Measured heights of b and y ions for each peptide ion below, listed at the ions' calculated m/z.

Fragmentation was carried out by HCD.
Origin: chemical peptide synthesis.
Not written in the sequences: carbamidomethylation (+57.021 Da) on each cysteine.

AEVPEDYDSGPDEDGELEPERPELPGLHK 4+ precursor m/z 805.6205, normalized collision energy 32
mass_to_charge:201.087; intensity:100; label:b(2)
mass_to_charge:636.857; intensity:66; label:y(11) 2+
mass_to_charge:850.952; intensity:51; label:y(15) 2+
mass_to_charge:757.920; intensity:46; label:y(13) 2+
mass_to_charge:908.465; intensity:41; label:y(16) 2+
mass_to_charge:701.378; intensity:28; label:y(12) 2+
mass_to_charge:719.687; intensity:24; label:y(19) 3+
mass_to_charge:974.109; intensity:22; label:y(26) 3+
mass_to_charge:300.155; intensity:22; label:b(3)
mass_to_charge:284.172; intensity:21; label:y(2)
mass_to_charge:972.987; intensity:21; label:y(17) 2+
mass_to_charge:551.330; intensity:19; label:y(5)
mass_to_charge:1079.027; intensity:17; label:y(19) 2+
mass_to_charge:1030.500; intensity:14; label:y(18) 2+
mass_to_charge:822.441; intensity:14; label:y(14) 2+
mass_to_charge:1107.537; intensity:12; label:y(20) 2+
mass_to_charge:1151.053; intensity:12; label:y(21) 2+
mass_to_charge:1272.706; intensity:10; label:y(11)
mass_to_charge:1208.567; intensity:8; label:y(22) 2+
mass_to_charge:890.509; intensity:6; label:y(8)
mass_to_charge:1347.612; intensity:6; label:y(24) 2+
mass_to_charge:664.414; intensity:5; label:y(6)
mass_to_charge:738.694; intensity:5; label:y(20) 3+
mass_to_charge:147.113; intensity:5; label:y(1)
mass_to_charge:1063.422; intensity:5; label:b(10)
mass_to_charge:804.341; intensity:5; label:b(7)
mass_to_charge:523.809; intensity:3; label:y(9) 2+
mass_to_charge:1290.098; intensity:2; label:y(23) 2+
mass_to_charge:919.368; intensity:2; label:b(8)
mass_to_charge:397.256; intensity:2; label:y(3)
mass_to_charge:526.251; intensity:2; label:b(5)
mass_to_charge:1401.749; intensity:2; label:y(12)
mass_to_charge:641.278; intensity:2; label:b(6)
mass_to_charge:397.208; intensity:2; label:b(4)
mass_to_charge:1412.109; intensity:2; label:b(26) 2+
mass_to_charge:1412.133; intensity:2; label:y(25) 2+

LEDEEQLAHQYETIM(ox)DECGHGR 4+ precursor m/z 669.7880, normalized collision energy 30
mass_to_charge:812.006; intensity:100; label:y(20) 3+
mass_to_charge:243.134; intensity:84; label:b(2)
mass_to_charge:977.356; intensity:72; label:y(8)
mass_to_charge:830.321; intensity:67; label:y(7)
mass_to_charge:586.251; intensity:41; label:y(5)
mass_to_charge:806.330; intensity:39; label:y(13) 2+
mass_to_charge:489.182; intensity:37; label:y(8) 2+
mass_to_charge:855.020; intensity:36; label:y(21) 3+
mass_to_charge:874.859; intensity:30; label:y(14) 2+
mass_to_charge:715.294; intensity:27; label:y(6)
mass_to_charge:358.161; intensity:27; label:b(3)
mass_to_charge:426.221; intensity:25; label:y(4)
mass_to_charge:232.140; intensity:24; label:y(2)
mass_to_charge:910.378; intensity:23; label:y(15) 2+
mass_to_charge:966.920; intensity:22; label:y(16) 2+
mass_to_charge:545.724; intensity:22; label:y(9) 2+
mass_to_charge:607.254; intensity:19; label:y(15) 3+
mass_to_charge:596.248; intensity:15; label:y(10) 2+
mass_to_charge:1090.440; intensity:14; label:y(9)
mass_to_charge:369.199; intensity:14; label:y(3)
mass_to_charge:644.949; intensity:14; label:y(16) 3+
mass_to_charge:773.664; intensity:8; label:y(19) 3+
mass_to_charge:293.629; intensity:8; label:y(5) 2+
mass_to_charge:730.649; intensity:7; label:y(18) 3+
mass_to_charge:175.119; intensity:7; label:y(1)
mass_to_charge:743.328; intensity:7; label:b(12) 2+
mass_to_charge:742.301; intensity:7; label:y(12) 2+
mass_to_charge:1191.488; intensity:6; label:y(10)
mass_to_charge:415.664; intensity:6; label:y(7) 2+
mass_to_charge:583.575; intensity:6; label:y(14) 3+
mass_to_charge:834.678; intensity:5; label:b(21) 3+

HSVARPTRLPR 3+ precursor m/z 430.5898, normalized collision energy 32
mass_to_charge:576.852; intensity:100; label:y(10) 2+
mass_to_charge:175.119; intensity:30; label:y(1)
mass_to_charge:225.098; intensity:27; label:b(2)
mass_to_charge:533.336; intensity:27; label:y(9) 2+
mass_to_charge:272.172; intensity:8; label:y(2)
mass_to_charge:558.325; intensity:7; label:b(10) 2+
mass_to_charge:453.257; intensity:7; label:b(8) 2+
mass_to_charge:385.256; intensity:7; label:y(3)
mass_to_charge:483.801; intensity:7; label:y(8) 2+
mass_to_charge:370.232; intensity:6; label:y(6) 2+
mass_to_charge:276.156; intensity:6; label:b(5) 2+
mass_to_charge:739.457; intensity:6; label:y(6)
mass_to_charge:324.167; intensity:3; label:b(3)
mass_to_charge:551.305; intensity:3; label:b(5)
mass_to_charge:395.204; intensity:2; label:b(4)

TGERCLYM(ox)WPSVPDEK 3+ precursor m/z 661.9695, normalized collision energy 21
mass_to_charge:771.388; intensity:100; label:y(7)
mass_to_charge:607.260; intensity:46; label:b(9) 2+
mass_to_charge:514.220; intensity:42; label:b(8) 2+
mass_to_charge:386.198; intensity:38; label:y(7) 2+
mass_to_charge:1027.434; intensity:29; label:b(8)
mass_to_charge:957.468; intensity:25; label:y(8)
mass_to_charge:488.235; intensity:19; label:y(4)
mass_to_charge:1213.513; intensity:17; label:b(9)
mass_to_charge:479.237; intensity:13; label:y(8) 2+
mass_to_charge:880.398; intensity:12; label:b(7)
mass_to_charge:674.336; intensity:12; label:y(6)
mass_to_charge:552.755; intensity:9; label:y(9) 2+
mass_to_charge:276.155; intensity:9; label:y(2)
mass_to_charge:655.786; intensity:7; label:b(10) 2+
mass_to_charge:440.703; intensity:7; label:b(7) 2+
mass_to_charge:717.335; intensity:6; label:b(6)
mass_to_charge:748.837; intensity:5; label:b(12) 2+
mass_to_charge:1104.503; intensity:4; label:y(9)
mass_to_charge:634.287; intensity:3; label:y(10) 2+
mass_to_charge:587.304; intensity:3; label:y(5)
mass_to_charge:699.302; intensity:3; label:b(11) 2+
mass_to_charge:854.877; intensity:3; label:b(14) 2+
mass_to_charge:913.416; intensity:1; label:y(14) 2+
mass_to_charge:359.171; intensity:1; label:b(6) 2+
mass_to_charge:159.076; intensity:1; label:b(2)
mass_to_charge:919.398; intensity:1; label:b(15) 2+
mass_to_charge:147.113; intensity:1; label:y(1)

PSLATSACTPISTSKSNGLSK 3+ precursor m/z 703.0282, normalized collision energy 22
mass_to_charge:869.936; intensity:100; label:y(17) 2+
mass_to_charge:905.454; intensity:95; label:y(18) 2+
mass_to_charge:819.412; intensity:87; label:y(16) 2+
mass_to_charge:961.996; intensity:65; label:y(19) 2+
mass_to_charge:369.213; intensity:55; label:b(4)
mass_to_charge:298.176; intensity:49; label:b(3)
mass_to_charge:185.092; intensity:48; label:b(2)
mass_to_charge:1005.512; intensity:48; label:y(20) 2+
mass_to_charge:740.377; intensity:28; label:y(14) 2+
mass_to_charge:775.896; intensity:24; label:y(15) 2+
mass_to_charge:628.330; intensity:20; label:b(7)
mass_to_charge:609.838; intensity:18; label:y(12) 2+
mass_to_charge:470.261; intensity:16; label:b(5)
mass_to_charge:147.113; intensity:13; label:y(1)
mass_to_charge:788.361; intensity:13; label:b(8)

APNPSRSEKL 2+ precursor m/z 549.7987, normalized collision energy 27
mass_to_charge:514.280; intensity:100; label:y(9) 2+
mass_to_charge:816.457; intensity:69; label:y(7)
mass_to_charge:930.500; intensity:38; label:y(8)
mass_to_charge:465.754; intensity:29; label:y(8) 2+
mass_to_charge:484.251; intensity:28; label:b(9) 2+
mass_to_charge:169.097; intensity:18; label:b(2)
mass_to_charge:839.401; intensity:14; label:b(8)
mass_to_charge:408.732; intensity:9; label:y(7) 2+
mass_to_charge:283.140; intensity:9; label:b(3)
mass_to_charge:260.197; intensity:9; label:y(2)

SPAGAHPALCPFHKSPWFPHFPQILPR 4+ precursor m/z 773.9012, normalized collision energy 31
mass_to_charge:723.451; intensity:100; label:y(6)
mass_to_charge:870.520; intensity:29; label:y(7)
mass_to_charge:552.819; intensity:22; label:y(9) 2+
mass_to_charge:521.247; intensity:20; label:b(6)
mass_to_charge:1104.631; intensity:20; label:y(9)
mass_to_charge:362.229; intensity:15; label:y(6) 2+
mass_to_charge:858.119; intensity:15; label:y(21) 3+
mass_to_charge:994.983; intensity:12; label:b(18) 2+
mass_to_charge:175.119; intensity:12; label:y(1)
mass_to_charge:741.695; intensity:12; label:b(20) 3+
mass_to_charge:790.718; intensity:12; label:b(21) 3+
mass_to_charge:736.367; intensity:12; label:b(14) 2+
mass_to_charge:962.451; intensity:10; label:b(10)
mass_to_charge:185.092; intensity:9; label:b(2)
mass_to_charge:811.436; intensity:9; label:y(13) 2+
mass_to_charge:384.188; intensity:8; label:b(5)
mass_to_charge:767.919; intensity:8; label:y(12) 2+
mass_to_charge:1007.578; intensity:8; label:y(8)
mass_to_charge:672.319; intensity:8; label:b(13) 2+
mass_to_charge:1206.572; intensity:7; label:b(12)
mass_to_charge:875.483; intensity:7; label:y(14) 2+
mass_to_charge:802.421; intensity:7; label:b(9)
mass_to_charge:272.172; intensity:7; label:y(2)
mass_to_charge:256.129; intensity:6; label:b(3)
mass_to_charge:663.658; intensity:6; label:b(18) 3+
mass_to_charge:764.395; intensity:5; label:y(18) 3+
mass_to_charge:313.151; intensity:5; label:b(4)
mass_to_charge:498.340; intensity:5; label:y(4)
mass_to_charge:626.398; intensity:5; label:y(5)
mass_to_charge:696.009; intensity:5; label:b(19) 3+
mass_to_charge:1066.073; intensity:5; label:y(17) 2+
mass_to_charge:921.449; intensity:4; label:b(17) 2+
mass_to_charge:779.883; intensity:4; label:b(15) 2+
mass_to_charge:504.293; intensity:4; label:y(8) 2+
mass_to_charge:944.012; intensity:4; label:y(15) 2+
mass_to_charge:903.806; intensity:4; label:y(22) 3+
mass_to_charge:435.763; intensity:4; label:y(7) 2+
mass_to_charge:719.393; intensity:4; label:y(11) 2+
mass_to_charge:689.337; intensity:3; label:b(8)
mass_to_charge:481.729; intensity:3; label:b(10) 2+
mass_to_charge:385.256; intensity:2; label:y(3)
mass_to_charge:629.677; intensity:2; label:y(15) 3+
mass_to_charge:520.258; intensity:2; label:b(15) 3+

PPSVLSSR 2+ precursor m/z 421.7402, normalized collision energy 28
mass_to_charge:373.214; intensity:100; label:y(7) 2+
mass_to_charge:745.420; intensity:73; label:y(7)
mass_to_charge:648.367; intensity:33; label:y(6)
mass_to_charge:462.267; intensity:14; label:y(4)
mass_to_charge:561.336; intensity:10; label:y(5)
mass_to_charge:349.183; intensity:5; label:y(3)
mass_to_charge:195.113; intensity:5; label:b(2)
mass_to_charge:175.119; intensity:3; label:y(1)
mass_to_charge:381.213; intensity:3; label:b(4)
mass_to_charge:282.145; intensity:2; label:b(3)
mass_to_charge:494.297; intensity:2; label:b(5)
mass_to_charge:262.151; intensity:1; label:y(2)
mass_to_charge:581.329; intensity:1; label:b(6)
mass_to_charge:324.687; intensity:1; label:y(6) 2+

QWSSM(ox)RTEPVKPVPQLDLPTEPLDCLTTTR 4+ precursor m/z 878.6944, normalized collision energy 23
mass_to_charge:702.345; intensity:100; label:y(12) 2+
mass_to_charge:538.774; intensity:68; label:y(9) 2+
mass_to_charge:1055.043; intensity:62; label:b(18) 2+
mass_to_charge:1076.541; intensity:59; label:y(9)
mass_to_charge:703.698; intensity:28; label:b(18) 3+
mass_to_charge:998.501; intensity:27; label:b(17) 2+
mass_to_charge:666.003; intensity:26; label:b(17) 3+
mass_to_charge:1403.683; intensity:20; label:y(12)
mass_to_charge:1218.615; intensity:19; label:b(21) 2+
mass_to_charge:866.404; intensity:14; label:y(7)
mass_to_charge:478.262; intensity:9; label:y(4)
mass_to_charge:751.377; intensity:9; label:y(6)
mass_to_charge:758.887; intensity:8; label:y(13) 2+
mass_to_charge:377.214; intensity:7; label:y(3)
mass_to_charge:1205.583; intensity:6; label:y(10)
mass_to_charge:812.746; intensity:6; label:b(21) 3+
mass_to_charge:1306.631; intensity:5; label:y(11)
mass_to_charge:771.890; intensity:5; label:b(13) 2+
mass_to_charge:1022.436; intensity:5; label:b(8)
mass_to_charge:884.446; intensity:4; label:b(15) 2+
mass_to_charge:940.988; intensity:4; label:b(16) 2+
mass_to_charge:603.295; intensity:4; label:y(10) 2+
mass_to_charge:1154.094; intensity:4; label:b(20) 2+
mass_to_charge:979.488; intensity:4; label:y(8)
mass_to_charge:591.346; intensity:4; label:y(5)
mass_to_charge:769.732; intensity:3; label:b(20) 3+
mass_to_charge:736.049; intensity:3; label:b(19) 3+
mass_to_charge:315.145; intensity:3; label:b(2)
mass_to_charge:175.119; intensity:3; label:y(1)
mass_to_charge:511.722; intensity:2; label:b(8) 2+
mass_to_charge:276.167; intensity:2; label:y(2)
mass_to_charge:845.097; intensity:2; label:b(22) 3+
mass_to_charge:673.830; intensity:2; label:b(11) 2+
mass_to_charge:627.661; intensity:2; label:b(16) 3+
mass_to_charge:1083.559; intensity:2; label:y(19) 2+
mass_to_charge:376.192; intensity:1; label:y(6) 2+
mass_to_charge:609.782; intensity:1; label:b(10) 2+
mass_to_charge:816.401; intensity:1; label:y(14) 2+
mass_to_charge:589.966; intensity:1; label:b(15) 3+

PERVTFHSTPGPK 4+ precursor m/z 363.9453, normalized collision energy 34
mass_to_charge:398.240; intensity:100; label:y(4)
mass_to_charge:301.187; intensity:74; label:y(3)
mass_to_charge:244.166; intensity:69; label:y(2)
mass_to_charge:730.388; intensity:54; label:b(6)
mass_to_charge:147.113; intensity:44; label:y(1)
mass_to_charge:434.227; intensity:34; label:b(7) 2+
mass_to_charge:199.624; intensity:24; label:y(4) 2+
mass_to_charge:477.743; intensity:22; label:b(8) 2+
mass_to_charge:583.320; intensity:17; label:b(5)
mass_to_charge:289.821; intensity:17; label:b(7) 3+
mass_to_charge:586.320; intensity:15; label:y(6)
mass_to_charge:292.164; intensity:15; label:b(5) 2+
mass_to_charge:528.267; intensity:11; label:b(9) 2+
mass_to_charge:499.287; intensity:9; label:y(5)
mass_to_charge:383.204; intensity:9; label:b(3)
mass_to_charge:723.378; intensity:7; label:y(7)
mass_to_charge:362.193; intensity:7; label:y(7) 2+
mass_to_charge:452.574; intensity:7; label:y(12) 3+
mass_to_charge:192.106; intensity:6; label:b(3) 2+
mass_to_charge:227.103; intensity:5; label:b(2)